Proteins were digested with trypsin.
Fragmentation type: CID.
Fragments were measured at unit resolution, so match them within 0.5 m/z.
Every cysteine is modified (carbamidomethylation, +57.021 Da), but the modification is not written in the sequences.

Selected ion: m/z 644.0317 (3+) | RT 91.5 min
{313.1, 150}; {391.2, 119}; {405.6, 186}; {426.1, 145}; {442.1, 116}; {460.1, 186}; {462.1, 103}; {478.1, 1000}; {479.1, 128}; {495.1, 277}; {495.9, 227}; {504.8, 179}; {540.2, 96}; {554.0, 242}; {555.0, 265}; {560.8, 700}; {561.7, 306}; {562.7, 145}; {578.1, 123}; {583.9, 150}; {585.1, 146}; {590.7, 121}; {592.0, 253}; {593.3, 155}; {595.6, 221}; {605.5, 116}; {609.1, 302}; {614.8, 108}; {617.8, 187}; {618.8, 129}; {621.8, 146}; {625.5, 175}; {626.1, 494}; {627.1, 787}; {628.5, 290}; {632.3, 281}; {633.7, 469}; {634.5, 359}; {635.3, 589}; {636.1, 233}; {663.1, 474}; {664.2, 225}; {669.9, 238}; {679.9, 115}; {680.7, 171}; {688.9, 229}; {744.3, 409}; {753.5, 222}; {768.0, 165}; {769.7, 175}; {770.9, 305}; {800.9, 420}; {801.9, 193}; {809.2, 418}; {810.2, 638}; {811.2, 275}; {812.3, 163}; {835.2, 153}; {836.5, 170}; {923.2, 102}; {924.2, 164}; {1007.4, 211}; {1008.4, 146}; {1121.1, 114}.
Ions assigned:
391.2: y3 +PFK
478.1: y4 +S
592.0: y5 +N
663.1: y6 +A
810.2: y7 +F
405.6: y7++
923.2: y8 +L
462.1: y8++
583.9: y11++ +ATA
688.9: y13++ +PI
809.2: y15++ +LQ
313.1: b4
426.1: b5 +L
554.0: b6 +Q
1007.4: b11
560.8: b12++ +L
669.9: b14++ +FA
770.9: b16++ +NS
495.1: b11-H2O++
479.1: y4 iso1
664.2: y6 iso1
811.2: y7 iso1
1008.4: b11 iso1
Proposed sequence: AGLALQPIATALFANSPFK
Confidence in the match: 0.99
Runners-up: -
Elemental formula: C91H144N22O24; Precursor error: +0.5 ppm; Explained intensity: 41%; Bond coverage: 10 of 18; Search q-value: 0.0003; Observed mass: 1929.073 Da